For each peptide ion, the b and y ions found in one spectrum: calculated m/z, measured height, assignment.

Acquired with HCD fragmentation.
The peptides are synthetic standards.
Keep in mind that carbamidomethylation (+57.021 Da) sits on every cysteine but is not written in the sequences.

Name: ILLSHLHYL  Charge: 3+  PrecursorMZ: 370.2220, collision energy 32
132.102  244 y1 | 227.175  305 b2 | 295.165  387 y2 | 341.687  289 y5++ | 385.203  455 y6++ | 432.224  1000 y3 |
441.745  118 y7++ | 545.308  182 y4 | 564.350  244 b5 | 682.367  152 y5 | 769.399  530 y6 | 882.483  228 y7

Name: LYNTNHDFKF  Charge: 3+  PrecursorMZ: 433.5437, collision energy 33
166.086  1000 y1 | 277.155  97 b2 | 294.181  256 y2 | 441.250  115 y3 | 454.717  46 y7++ | 503.225  76 b8++ |
511.738  107 y8++ | 556.277  102 y4 | 606.288  58 b5 | 693.336  117 y5 | 743.347  72 b6 | 908.426  94 y7 |
1005.442  45 b8 | 1022.469  48 y8

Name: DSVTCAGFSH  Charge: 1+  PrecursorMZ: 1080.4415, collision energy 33
156.077  1000 y1 | 203.066  48 b2 | 243.109  935 y2 | 302.135  86 b3 | 403.182  226 b4 | 447.199  772 y4 |
518.236  515 y5 | 563.213  54 b5 | 634.250  100 b6 | 678.266  322 y6 | 691.272  157 b7 | 779.314  346 y7 |
838.340  80 b8 | 878.383  46 y8 | 925.372  67 b9 | 965.415  126 y9

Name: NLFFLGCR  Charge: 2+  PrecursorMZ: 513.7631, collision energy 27
175.119  22 y1 | 228.134  321 b2 | 253.131  2 y4++ | 326.665  8 y5++ | 335.150  12 y2 | 375.203  271 b3 |
392.171  228 y3 | 400.200  29 y6++ | 456.742  10 y7++ | 505.255  301 y4 | 522.271  24 b4 | 635.355  6 b5 |
652.324  621 y5 | 799.392  1000 y6 | 912.476  13 y7

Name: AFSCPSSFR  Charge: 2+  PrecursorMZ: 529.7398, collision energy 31
175.119  89 y1 | 219.113  226 b2 | 297.156  71 y5++ | 306.145  57 b3 | 322.187  12 y2 | 377.171  81 y6++ |
409.219  30 y3 | 420.687  10 y7++ | 494.221  17 y8++ | 496.251  56 y4 | 593.304  1000 y5 | 753.335  186 y6 |
840.367  756 y7